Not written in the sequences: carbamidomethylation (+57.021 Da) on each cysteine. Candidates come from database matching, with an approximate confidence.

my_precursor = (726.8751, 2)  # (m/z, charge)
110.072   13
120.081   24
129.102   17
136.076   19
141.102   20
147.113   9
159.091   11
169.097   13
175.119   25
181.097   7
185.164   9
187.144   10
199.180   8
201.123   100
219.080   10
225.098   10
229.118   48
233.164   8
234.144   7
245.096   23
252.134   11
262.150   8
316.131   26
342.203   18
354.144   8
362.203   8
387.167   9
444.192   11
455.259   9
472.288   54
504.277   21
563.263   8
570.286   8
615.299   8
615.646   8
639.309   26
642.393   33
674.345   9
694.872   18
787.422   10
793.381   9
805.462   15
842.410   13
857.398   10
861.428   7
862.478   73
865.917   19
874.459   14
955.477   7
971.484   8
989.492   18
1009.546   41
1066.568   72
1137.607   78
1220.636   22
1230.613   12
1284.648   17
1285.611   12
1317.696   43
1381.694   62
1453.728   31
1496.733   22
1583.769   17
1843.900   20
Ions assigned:
| m/z | ion |
|---|---|
| 175.119 | y_1 |
| 262.150 | y_2 |
| 472.288 | y_4 |
| 642.393 | y_6 |
| 805.462 | y_7 |
| 862.478 | y_8 |
| 1009.546 | y_9 |
| 1066.568 | y_10 |
| 1137.607 | y_11 |
| 1284.648 | y_12 |
| 1381.694 | y_13 |
| 169.097 | b_2 |
| 316.131 | b_3 |
| 387.167 | b_4 |
| 444.192 | b_5 |
| 455.259 | y_4-NH3 |
| 1220.636 | y_12-CH4SO |
| 1317.696 | y_13-CH4SO |
| 252.134 | b_3-CH4SO |
| 141.102 | a_2 |
| 694.872 | precursor-CH4SO++ |
| 201.123 | int. IS |
| 219.080 | int. M(+15.99)A |
| 245.096 | int. PM(+15.99) |
| 120.081 | immonium F |
| 136.076 | immonium Y |
Candidates:
* APM(+15.99)AGFGYGLPISR [0.90]
Molecular formula: C66H101N17O18S; Calculated mass: 1451.7231 Da; Precursor mass error: +8.6 ppm; Share of listed intensity explained: 62%; Bonds covered: 11 of 13; Observed mass: 1451.736 Da

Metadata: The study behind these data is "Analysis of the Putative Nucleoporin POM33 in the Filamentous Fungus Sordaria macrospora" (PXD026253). Material from Sordaria macrospora was analysed. The peptides result from digestion with trypsin. The measurements were made on Q Exactive HF. Fragment peaks have been charge-reduced to 1+ wherever their charge could be determined.